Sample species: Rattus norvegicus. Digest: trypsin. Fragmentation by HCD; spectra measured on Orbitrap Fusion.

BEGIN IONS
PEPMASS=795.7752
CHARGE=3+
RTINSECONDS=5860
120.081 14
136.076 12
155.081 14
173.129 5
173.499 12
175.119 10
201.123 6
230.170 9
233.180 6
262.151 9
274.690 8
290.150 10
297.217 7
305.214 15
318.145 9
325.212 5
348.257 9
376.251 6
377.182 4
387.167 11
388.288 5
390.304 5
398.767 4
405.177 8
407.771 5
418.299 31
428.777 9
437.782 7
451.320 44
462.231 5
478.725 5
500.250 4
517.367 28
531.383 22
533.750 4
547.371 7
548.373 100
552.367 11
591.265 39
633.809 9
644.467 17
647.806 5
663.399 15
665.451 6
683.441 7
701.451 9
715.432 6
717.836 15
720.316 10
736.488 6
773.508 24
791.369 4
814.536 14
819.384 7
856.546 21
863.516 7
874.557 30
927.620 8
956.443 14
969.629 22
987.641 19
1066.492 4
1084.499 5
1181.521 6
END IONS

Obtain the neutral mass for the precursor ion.
2384.304 Da, where the mass equals 3 times (m/z − 1.00728).

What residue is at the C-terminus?
R, arginine.

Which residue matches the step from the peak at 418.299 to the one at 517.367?
A residue mass of 99.068, that of valine (V), matches the observed gap of 99.068.

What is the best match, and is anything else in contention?
[TMTpro]-IVPSLLFNLQHVEEAESR 0.99

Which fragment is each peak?
418.299 b1, 517.367 b2, 305.214 tag ion, 956.443 y8, 814.536 b5, 120.081 imm. F, 720.316 y6, 175.119 y1, 262.151 y2, 701.451 b4, 927.620 b6, 683.441 b4-H2O, 819.384 y7, 462.231 y4, 647.806 y11-NH3^2+, 390.304 a1, 1084.499 y9, 478.725 y8^2+, 533.750 y9-H2O^2+, 1066.492 y9-H2O